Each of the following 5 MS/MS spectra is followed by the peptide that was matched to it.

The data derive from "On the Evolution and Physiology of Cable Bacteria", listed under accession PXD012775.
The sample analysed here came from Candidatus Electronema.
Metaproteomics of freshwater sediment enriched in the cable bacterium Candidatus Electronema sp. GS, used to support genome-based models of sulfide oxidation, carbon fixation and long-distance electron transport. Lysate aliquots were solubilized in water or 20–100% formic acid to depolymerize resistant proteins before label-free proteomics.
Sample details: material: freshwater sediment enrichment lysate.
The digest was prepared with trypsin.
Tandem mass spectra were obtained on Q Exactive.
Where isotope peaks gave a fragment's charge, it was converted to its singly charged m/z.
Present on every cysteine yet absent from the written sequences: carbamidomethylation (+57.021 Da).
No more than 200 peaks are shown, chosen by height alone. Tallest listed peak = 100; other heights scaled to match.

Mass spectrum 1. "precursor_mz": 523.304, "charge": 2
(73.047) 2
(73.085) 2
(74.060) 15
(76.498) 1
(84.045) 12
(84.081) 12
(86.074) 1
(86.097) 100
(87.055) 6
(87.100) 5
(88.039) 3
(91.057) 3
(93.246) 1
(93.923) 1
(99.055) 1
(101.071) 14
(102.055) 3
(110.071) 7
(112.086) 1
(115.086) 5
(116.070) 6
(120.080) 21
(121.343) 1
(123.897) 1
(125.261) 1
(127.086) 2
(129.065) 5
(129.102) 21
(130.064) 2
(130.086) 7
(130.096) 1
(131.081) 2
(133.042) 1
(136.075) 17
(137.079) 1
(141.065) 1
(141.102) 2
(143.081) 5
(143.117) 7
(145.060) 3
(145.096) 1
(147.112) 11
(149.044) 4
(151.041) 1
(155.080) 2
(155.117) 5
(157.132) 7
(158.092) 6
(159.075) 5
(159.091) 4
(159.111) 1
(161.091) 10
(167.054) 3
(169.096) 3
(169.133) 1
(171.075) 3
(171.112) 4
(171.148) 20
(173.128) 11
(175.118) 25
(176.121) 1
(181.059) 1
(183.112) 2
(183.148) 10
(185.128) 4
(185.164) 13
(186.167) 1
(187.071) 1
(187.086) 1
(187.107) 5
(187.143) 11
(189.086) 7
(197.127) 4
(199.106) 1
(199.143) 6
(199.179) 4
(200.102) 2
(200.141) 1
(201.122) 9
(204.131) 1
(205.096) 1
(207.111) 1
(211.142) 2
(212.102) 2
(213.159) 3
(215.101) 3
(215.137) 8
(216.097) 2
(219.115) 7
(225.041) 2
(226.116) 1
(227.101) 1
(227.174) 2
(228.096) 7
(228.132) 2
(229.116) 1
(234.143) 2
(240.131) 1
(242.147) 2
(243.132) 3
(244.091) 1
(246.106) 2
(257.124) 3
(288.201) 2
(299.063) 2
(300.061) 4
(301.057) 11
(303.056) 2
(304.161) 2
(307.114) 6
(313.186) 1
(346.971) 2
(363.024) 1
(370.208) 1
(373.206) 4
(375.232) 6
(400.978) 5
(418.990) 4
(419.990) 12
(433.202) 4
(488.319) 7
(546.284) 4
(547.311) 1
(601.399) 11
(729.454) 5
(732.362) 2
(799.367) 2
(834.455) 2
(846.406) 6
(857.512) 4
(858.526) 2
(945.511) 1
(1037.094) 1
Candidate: TSGAQILSLR [99%]
Measured neutral mass: 1044.593 Da
Order taken from the database: T1-S2
Peaks accounted for:
74.060 a(1)
84.045 imm(Q-NH3)
86.097 imm(L/I)
87.100 imm(L/I) isotope
101.071 imm(Q)
112.086 imm(R-NH3)
158.092 y(1)-NH3
161.091 a(2)
171.075 b(2)-H2O
175.118 y(1)
176.121 y(1) isotope
189.086 b(2)
216.097 int. SGA
228.096 b(3)-H2O
246.106 b(3)
257.124 int. GAQ
288.201 y(2)
313.186 int. AQI
370.208 int. GAQI
375.232 y(3)
488.319 y(4)
601.399 y(5)
729.454 y(6)
857.512 y(8)

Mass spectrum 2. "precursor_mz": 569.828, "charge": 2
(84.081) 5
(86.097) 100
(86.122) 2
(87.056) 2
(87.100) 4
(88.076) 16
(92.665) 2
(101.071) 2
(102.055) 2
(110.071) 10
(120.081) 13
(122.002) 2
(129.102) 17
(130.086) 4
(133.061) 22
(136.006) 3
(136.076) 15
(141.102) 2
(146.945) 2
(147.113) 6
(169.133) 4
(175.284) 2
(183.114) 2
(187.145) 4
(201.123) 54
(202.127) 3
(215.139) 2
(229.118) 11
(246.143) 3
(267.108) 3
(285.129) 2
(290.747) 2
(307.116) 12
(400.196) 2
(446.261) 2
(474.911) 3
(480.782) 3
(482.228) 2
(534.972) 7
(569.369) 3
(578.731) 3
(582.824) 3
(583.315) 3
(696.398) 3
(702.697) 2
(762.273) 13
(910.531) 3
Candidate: DILTLHEGIK [99%]
Measured neutral mass: 1137.641 Da
Order taken from the database: D1-I2, L3-T4, E7-I9
Peaks accounted for:
84.081 imm(K-NH3)
86.097 imm(L/I)
87.100 imm(L/I) isotope
102.055 imm(E)
110.071 imm(H)
129.102 y(1)-H2O
130.086 y(1)-NH3
147.113 y(1)
187.145 int. LT-CO
201.123 a(2)
202.127 a(2) isotope
215.139 int. LT
229.118 b(2)
267.108 int. HE
446.261 y(4)
583.315 y(5)
696.398 y(6)
910.531 y(8)

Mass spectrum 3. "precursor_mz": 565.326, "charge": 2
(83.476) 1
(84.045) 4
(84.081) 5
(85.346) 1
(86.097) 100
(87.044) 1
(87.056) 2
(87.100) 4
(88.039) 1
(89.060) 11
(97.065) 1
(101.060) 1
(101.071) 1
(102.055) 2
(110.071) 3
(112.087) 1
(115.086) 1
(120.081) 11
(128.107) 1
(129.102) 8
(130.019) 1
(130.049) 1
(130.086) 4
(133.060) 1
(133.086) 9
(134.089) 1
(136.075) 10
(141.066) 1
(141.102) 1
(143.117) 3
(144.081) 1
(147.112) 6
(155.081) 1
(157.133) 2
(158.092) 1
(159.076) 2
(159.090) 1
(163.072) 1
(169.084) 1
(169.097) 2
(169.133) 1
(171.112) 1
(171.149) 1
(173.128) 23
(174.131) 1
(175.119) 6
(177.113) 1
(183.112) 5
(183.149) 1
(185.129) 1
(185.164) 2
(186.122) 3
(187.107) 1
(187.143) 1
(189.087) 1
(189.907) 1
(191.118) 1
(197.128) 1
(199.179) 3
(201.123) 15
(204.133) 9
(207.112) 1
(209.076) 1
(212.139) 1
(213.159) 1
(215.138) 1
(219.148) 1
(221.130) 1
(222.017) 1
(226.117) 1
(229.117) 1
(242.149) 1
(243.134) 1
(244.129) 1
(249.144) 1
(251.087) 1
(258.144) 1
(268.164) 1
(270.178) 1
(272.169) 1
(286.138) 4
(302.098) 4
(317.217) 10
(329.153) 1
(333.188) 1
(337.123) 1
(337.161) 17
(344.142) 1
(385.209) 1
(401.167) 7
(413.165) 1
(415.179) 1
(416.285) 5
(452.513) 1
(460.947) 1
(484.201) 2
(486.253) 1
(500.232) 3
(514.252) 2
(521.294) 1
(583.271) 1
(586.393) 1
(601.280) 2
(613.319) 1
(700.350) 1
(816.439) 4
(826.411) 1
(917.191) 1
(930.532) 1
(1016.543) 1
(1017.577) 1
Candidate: ISLDDAVVIGK [99%]
Measured neutral mass: 1128.637 Da
Order taken from the database: I1-S2, A6-V7
Peaks accounted for:
84.081 imm(K-NH3)
86.097 imm(L/I)
87.100 imm(L/I) isotope
88.039 imm(D)
129.102 y(1)-H2O
130.086 y(1)-NH3
143.117 int. AV-CO
147.112 y(1)
171.112 int. AV
173.128 a(2)
174.131 a(2) isotope
183.112 b(2)-H2O
185.164 int. VI-CO
186.122 y(2)-H2O
187.107 y(2)-NH3
201.123 b(2)
204.133 y(2)
213.159 int. VI
229.117 int. LD
270.178 int. AVV
286.138 int. DAV
302.098 int. DDA
317.217 y(3)
344.142 int. LDD
385.209 int. DAVV
401.167 int. DDAV
415.179 int. LDDA
416.285 y(4)
586.393 y(6)
816.439 y(8)

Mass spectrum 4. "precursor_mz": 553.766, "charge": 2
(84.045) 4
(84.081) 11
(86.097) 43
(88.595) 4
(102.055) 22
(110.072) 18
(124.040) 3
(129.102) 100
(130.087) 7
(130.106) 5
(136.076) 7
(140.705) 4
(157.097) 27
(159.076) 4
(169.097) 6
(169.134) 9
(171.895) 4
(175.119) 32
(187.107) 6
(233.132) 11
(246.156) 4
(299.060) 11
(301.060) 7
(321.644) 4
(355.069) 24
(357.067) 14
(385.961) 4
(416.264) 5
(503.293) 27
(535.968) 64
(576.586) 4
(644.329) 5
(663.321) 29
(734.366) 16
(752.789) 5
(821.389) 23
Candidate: GVESACSGIAR [99%]
Measured neutral mass: 1105.517 Da
Order taken from the database: G1-V2, G8-I9
Peaks accounted for:
84.045 imm(E-H2O)
86.097 imm(L/I)
102.055 imm(E)
129.102 a(2)
130.106 a(2) isotope
157.097 b(2)
159.076 int. SA
175.119 y(1)
246.156 y(2)
416.264 y(4)
503.293 y(5)
663.321 y(6)
734.366 y(7)
821.389 y(8)

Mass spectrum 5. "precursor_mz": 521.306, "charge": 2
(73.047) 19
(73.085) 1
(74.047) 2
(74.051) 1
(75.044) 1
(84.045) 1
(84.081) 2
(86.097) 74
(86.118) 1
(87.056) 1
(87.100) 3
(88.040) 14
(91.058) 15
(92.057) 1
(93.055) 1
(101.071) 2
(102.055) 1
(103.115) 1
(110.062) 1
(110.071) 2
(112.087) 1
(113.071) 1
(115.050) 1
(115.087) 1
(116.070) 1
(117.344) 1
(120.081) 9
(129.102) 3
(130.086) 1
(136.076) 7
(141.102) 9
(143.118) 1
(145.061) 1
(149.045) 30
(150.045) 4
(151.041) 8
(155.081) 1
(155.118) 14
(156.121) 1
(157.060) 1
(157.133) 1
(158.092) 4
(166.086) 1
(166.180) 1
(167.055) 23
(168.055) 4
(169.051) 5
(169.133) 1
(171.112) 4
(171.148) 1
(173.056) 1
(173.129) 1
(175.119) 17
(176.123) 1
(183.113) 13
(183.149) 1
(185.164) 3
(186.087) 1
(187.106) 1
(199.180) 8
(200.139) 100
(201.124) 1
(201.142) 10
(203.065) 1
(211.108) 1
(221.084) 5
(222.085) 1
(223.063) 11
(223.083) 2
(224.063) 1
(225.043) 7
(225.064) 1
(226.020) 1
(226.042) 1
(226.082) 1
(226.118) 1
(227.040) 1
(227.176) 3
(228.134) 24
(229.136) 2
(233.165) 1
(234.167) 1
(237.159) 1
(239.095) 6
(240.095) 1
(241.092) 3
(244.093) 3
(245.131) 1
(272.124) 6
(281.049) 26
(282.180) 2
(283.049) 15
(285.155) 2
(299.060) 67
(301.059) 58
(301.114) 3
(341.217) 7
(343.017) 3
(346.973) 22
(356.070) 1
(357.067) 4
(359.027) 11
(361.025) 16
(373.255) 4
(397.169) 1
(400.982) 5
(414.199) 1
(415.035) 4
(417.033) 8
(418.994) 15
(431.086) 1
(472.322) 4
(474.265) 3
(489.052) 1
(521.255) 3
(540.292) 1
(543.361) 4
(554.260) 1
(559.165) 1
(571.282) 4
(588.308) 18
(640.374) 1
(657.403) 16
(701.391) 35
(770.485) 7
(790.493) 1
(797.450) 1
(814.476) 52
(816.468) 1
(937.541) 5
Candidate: GDVLNAVVVR [99%]
Measured neutral mass: 1040.597 Da
Order taken from the database: G1-D2
Peaks accounted for:
86.097 imm(L/I)
87.056 imm(N)
87.100 imm(L/I) isotope
88.040 imm(D)
112.087 imm(R-NH3)
145.061 a(2)
158.092 y(1)-NH3
173.056 b(2)
175.119 y(1)
176.123 y(1) isotope
272.124 b(3)
373.255 y(3)
472.322 y(4)
543.361 y(5)
640.374 y(6)-NH3
657.403 y(6)
770.485 y(7)